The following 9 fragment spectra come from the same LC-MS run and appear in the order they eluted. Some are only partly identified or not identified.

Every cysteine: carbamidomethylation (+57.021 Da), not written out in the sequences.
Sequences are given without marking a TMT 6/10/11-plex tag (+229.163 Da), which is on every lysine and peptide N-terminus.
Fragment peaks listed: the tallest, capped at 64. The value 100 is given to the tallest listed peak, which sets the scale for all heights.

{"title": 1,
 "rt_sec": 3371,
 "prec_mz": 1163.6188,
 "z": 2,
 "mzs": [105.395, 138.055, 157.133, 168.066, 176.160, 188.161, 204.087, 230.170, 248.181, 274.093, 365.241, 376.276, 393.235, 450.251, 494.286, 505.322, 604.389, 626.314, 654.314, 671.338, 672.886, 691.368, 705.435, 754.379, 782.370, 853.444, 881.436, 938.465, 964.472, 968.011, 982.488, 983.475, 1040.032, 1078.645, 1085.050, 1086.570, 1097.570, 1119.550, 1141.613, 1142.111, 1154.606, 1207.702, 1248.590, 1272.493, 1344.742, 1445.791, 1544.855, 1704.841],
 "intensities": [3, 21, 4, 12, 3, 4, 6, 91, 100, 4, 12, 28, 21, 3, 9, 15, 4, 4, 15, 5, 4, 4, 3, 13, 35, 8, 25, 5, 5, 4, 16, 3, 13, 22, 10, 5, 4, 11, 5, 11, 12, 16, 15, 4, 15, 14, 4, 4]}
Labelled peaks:
230.170	whole tag
376.276	y1
505.322	y2
604.389	y3
705.435	y4
1097.570	y8-H2O
1704.841	y13
ID: SRFTCQVTHEGSTVEK with an M+2 precursor, highly likely, 85%

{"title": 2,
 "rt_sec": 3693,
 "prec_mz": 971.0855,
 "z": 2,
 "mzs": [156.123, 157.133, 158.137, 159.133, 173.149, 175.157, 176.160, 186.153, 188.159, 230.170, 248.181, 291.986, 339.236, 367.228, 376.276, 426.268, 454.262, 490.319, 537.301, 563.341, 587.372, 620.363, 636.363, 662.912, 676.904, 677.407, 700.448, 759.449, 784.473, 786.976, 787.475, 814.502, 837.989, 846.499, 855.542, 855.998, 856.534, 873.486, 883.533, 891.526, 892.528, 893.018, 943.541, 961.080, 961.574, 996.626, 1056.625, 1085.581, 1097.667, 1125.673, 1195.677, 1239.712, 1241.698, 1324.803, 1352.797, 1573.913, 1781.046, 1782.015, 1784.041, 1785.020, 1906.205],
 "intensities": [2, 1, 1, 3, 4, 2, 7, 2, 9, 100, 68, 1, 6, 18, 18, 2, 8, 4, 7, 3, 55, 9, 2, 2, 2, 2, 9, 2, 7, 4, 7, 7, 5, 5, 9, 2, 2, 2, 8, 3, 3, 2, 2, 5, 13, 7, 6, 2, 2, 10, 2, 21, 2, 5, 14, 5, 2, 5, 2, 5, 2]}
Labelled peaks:
230.170	whole tag
376.276	y1
563.341	y7++
814.502	b5
883.533	y5
943.541	b6
961.080	p-H2O++
961.574	p-NH3++
996.626	y6
1056.625	b7
1125.673	y7
ID: TVLRDEIIAWHK with an M+2 precursor, about even, 50%

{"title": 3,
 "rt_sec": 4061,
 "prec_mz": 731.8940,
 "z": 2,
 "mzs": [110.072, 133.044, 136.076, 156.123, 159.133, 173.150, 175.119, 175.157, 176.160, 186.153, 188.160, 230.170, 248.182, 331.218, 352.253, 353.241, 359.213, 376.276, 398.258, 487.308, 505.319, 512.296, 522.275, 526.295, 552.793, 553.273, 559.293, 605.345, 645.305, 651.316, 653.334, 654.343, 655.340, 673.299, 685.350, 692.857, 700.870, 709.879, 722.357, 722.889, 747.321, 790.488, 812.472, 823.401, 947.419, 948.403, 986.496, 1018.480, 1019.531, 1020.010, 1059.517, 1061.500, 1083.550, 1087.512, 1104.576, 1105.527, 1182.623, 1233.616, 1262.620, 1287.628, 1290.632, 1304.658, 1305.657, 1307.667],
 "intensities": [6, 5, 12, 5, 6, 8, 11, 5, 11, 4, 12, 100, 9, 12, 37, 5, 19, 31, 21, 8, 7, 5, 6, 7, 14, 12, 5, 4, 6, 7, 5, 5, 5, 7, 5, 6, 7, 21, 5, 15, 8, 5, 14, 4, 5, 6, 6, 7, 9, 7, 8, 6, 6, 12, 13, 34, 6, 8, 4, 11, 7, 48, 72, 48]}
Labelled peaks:
136.076	Imm-Y
230.170	whole tag
331.218	a1
359.213	b1
376.276	y1
522.275	b2
552.793	y7++
651.316	b3
722.357	b4
722.889	p-H2O++
812.472	y5
823.401	b5
1059.517	a7
1087.512	b7
1104.576	y7
ID: EYEATLEK, carrying a sodium ion in place of a proton (+21.982 Da) at an undetermined site, highly likely, 90%

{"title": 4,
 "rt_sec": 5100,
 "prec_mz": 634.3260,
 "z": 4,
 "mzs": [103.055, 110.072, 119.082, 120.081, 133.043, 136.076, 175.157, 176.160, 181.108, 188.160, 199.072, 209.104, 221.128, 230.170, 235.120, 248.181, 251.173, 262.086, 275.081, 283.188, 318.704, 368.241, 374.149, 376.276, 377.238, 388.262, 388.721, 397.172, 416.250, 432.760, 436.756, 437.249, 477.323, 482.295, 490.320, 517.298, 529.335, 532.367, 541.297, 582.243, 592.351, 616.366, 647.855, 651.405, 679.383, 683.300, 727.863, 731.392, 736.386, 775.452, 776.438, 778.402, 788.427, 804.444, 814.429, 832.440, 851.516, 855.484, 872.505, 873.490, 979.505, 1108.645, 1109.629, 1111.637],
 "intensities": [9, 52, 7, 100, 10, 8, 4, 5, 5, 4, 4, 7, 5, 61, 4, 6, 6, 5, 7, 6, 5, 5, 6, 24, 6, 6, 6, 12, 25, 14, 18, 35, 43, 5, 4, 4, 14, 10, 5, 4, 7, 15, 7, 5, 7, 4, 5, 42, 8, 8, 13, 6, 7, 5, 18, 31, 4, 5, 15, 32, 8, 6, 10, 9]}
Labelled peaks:
110.072	Imm-H
120.081	Imm-F
133.043	Imm-C(cam)
181.108	int AH-CO
209.104	int AH
230.170	whole tag
235.120	int HP
262.086	int TC
275.081	int CN
374.149	int CNV
376.276	y1
388.721	y5++
397.172	int PPSN(+0.98)
416.250	b1
437.249	y6++
477.323	y2
529.335	b2
541.297	y8++
592.351	y3
616.366	b3
647.855	y10++
679.383	y4
727.863	y11++
731.392	b4
776.438	y5
804.444	a5
814.429	b5-H2O
832.440	b5
855.484	y6-H2O
873.490	y6
979.505	b6
ID: WLSDTFTCNVAHPPSN(+0.98)TK, almost certain, 99%

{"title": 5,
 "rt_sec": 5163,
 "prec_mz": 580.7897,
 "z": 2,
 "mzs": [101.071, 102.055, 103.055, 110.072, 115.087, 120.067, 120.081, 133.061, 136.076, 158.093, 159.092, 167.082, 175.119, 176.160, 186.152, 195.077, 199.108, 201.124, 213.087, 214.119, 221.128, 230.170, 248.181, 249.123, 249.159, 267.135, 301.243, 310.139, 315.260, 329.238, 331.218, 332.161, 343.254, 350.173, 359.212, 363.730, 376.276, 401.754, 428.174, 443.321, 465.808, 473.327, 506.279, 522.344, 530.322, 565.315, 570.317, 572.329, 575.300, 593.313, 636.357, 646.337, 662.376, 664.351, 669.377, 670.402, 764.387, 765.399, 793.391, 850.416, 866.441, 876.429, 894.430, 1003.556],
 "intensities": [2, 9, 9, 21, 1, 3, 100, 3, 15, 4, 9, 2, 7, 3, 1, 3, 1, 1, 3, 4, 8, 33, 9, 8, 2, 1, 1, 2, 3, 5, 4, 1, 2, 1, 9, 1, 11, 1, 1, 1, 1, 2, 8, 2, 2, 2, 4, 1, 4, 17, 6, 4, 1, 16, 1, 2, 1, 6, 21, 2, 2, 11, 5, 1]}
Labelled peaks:
102.055	y1-H2O
120.067	y1
120.081	Imm-F
230.170	whole tag
249.123	y2-H2O
267.135	y2
331.218	a1
350.173	y3-H2O
359.212	b1
506.279	b2
565.315	a3
575.300	b3-H2O
593.313	b3
636.357	a4
646.337	b4-H2O
664.351	b4
765.399	a5
793.391	b5
866.441	a6
876.429	b6-H2O
894.430	b6
ID: EFSAETFT, almost certain, 99%

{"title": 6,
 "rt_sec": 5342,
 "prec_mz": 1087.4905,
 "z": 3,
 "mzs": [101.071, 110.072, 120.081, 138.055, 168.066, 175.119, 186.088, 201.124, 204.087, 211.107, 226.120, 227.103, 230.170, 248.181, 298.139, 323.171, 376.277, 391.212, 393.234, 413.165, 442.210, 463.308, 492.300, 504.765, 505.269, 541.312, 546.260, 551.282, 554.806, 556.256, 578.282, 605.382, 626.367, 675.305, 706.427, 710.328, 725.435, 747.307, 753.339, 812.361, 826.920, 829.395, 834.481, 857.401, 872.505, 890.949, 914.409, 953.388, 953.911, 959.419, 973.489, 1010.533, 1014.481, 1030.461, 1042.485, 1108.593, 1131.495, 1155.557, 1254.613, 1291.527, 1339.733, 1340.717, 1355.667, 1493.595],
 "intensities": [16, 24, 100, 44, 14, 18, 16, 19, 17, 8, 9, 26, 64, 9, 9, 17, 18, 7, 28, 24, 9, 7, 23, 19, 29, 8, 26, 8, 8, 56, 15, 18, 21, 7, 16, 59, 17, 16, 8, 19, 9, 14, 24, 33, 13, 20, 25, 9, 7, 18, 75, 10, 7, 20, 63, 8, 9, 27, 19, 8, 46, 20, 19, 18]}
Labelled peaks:
101.071	Imm-Q
110.072	Imm-H
120.081	Imm-F
175.119	y1
186.088	int GQ
201.124	int VT
227.103	int PE
230.170	whole tag
298.139	int PEA
413.165	int PEAD
442.210	b2
546.260	y4
556.256	b3
675.305	y5
710.328	b5
747.307	y12++
812.361	y6
829.395	a6
857.401	b6
914.409	b7
953.388	y16++
959.419	y7
1014.481	a8
1030.461	y8
1042.485	b8
1131.495	y9
1155.557	b9
1254.613	b10
1291.527	y10
1355.667	b11
1493.595	y12
ID: D(-18.01)DNPGFGQLVTPEADAMCTAFHENEQR, about even, 45% or DD(-18.01)NPGFGQLVTPEADAMCTAFHENEQR, about even, 45%

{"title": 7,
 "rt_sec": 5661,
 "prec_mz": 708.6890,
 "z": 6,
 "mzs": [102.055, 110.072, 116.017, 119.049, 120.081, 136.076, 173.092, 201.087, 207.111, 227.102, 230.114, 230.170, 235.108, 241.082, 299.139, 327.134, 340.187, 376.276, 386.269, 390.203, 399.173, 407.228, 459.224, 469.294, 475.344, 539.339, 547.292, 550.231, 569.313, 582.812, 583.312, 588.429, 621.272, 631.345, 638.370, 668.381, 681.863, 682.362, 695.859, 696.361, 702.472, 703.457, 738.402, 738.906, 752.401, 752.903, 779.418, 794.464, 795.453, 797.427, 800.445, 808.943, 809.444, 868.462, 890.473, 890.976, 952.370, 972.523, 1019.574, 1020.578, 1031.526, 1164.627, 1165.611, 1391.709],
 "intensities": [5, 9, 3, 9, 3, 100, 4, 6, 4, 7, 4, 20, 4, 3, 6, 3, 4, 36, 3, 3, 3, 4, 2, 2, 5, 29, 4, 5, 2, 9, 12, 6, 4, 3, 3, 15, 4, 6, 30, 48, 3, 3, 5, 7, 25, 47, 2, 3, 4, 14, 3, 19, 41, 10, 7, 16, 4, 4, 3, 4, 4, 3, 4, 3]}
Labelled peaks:
102.055	Imm-E
110.072	Imm-H
120.081	Imm-F
136.076	Imm-Y
230.170	whole tag
376.276	y1
390.203	b1
469.294	y6++
475.344	y2
550.231	b2
588.429	y3
621.272	b3
703.457	y4
952.370	b6
ID: CCATDDPPACYAHVFDEFKPLVEEPHN(+0.98)LVK, about even, 60% or CCATDDPPACYAHVFDEFKPLVEEPHNLVK with an M+1 precursor, less likely, 20%

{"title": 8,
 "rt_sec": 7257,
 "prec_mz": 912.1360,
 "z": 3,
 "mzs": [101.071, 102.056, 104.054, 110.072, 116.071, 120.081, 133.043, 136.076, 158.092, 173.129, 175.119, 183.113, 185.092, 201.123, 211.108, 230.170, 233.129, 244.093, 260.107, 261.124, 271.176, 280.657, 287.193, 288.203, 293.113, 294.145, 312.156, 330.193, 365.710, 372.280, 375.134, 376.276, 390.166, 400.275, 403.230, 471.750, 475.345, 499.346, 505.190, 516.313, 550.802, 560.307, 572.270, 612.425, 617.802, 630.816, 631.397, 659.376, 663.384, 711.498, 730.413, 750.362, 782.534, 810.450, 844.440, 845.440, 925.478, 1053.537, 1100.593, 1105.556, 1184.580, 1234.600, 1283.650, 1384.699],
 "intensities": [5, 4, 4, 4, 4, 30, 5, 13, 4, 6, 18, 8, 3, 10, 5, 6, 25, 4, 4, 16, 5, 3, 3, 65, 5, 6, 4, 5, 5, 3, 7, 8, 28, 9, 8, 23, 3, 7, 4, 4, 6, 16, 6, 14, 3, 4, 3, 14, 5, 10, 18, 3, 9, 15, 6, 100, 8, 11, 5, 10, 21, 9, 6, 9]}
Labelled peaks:
101.071	Imm-Q
133.043	Imm-C(cam)
158.092	y1-NH3
175.119	y1
230.170	whole tag
287.193	b1
560.307	b3
572.270	y5-H2O
1105.556	b7
ID: GCLQTCRTVAACNLPIVTGPCR with an M+1 precursor, less likely, 25%

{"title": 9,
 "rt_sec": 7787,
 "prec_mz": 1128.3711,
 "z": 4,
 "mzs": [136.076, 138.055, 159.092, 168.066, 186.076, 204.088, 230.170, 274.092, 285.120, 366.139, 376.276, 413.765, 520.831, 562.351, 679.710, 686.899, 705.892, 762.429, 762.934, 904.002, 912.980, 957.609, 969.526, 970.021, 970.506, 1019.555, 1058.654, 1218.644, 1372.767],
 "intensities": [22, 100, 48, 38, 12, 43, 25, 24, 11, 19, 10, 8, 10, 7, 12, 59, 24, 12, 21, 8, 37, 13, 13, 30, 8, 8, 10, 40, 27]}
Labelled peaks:
136.076	Imm-Y
159.092	Imm-W
230.170	whole tag
376.276	y1
562.351	y2
705.892	b7++
762.429	b8++
762.934	b8++ 13C
912.980	b10++
969.526	b11++
970.021	b11++ 13C
1218.644	y8
ID: KYFPETWIWDLVAVDASGVAEVGVTVPDTITEWK with an M+1 precursor, about even, 60%

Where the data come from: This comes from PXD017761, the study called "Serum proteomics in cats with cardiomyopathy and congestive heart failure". The sample material stems from Felis catus. The sample: material: serum. Proteolysis: trypsin. Measurements were performed with Q Exactive as the instrument.